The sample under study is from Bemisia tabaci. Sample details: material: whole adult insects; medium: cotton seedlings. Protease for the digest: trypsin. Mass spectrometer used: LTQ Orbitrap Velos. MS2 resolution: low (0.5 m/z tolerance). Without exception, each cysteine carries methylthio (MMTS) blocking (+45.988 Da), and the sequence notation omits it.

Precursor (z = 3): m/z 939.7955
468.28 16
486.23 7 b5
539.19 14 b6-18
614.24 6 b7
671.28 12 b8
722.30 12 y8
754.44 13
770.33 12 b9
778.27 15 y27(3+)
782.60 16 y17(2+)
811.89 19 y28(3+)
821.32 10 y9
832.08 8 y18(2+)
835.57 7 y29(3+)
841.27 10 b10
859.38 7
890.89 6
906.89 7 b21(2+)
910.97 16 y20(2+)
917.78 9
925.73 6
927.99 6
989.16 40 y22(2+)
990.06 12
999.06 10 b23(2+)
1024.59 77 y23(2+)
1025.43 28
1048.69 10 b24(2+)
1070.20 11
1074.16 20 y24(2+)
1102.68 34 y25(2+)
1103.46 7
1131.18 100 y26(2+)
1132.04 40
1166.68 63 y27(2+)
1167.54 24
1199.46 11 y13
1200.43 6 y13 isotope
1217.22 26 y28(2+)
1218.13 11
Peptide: [-17.0265]-QMAATAGGVAVGSAVGHAVGHALVGGFGGGDR - 90%
Modified residues: cyclisation to pyroglutamate on the N-terminus
Calculated mass: 2816.3776 Da
Mass error: -4.6 ppm
Intensity explained: 74%
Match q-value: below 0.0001
From protein: CHCH domain-containing protein (BEMITA_LOCUS12749, A0A9P0CAC3)
Taxon: Bemisia tabaci
Observed mass: 2816.365 Da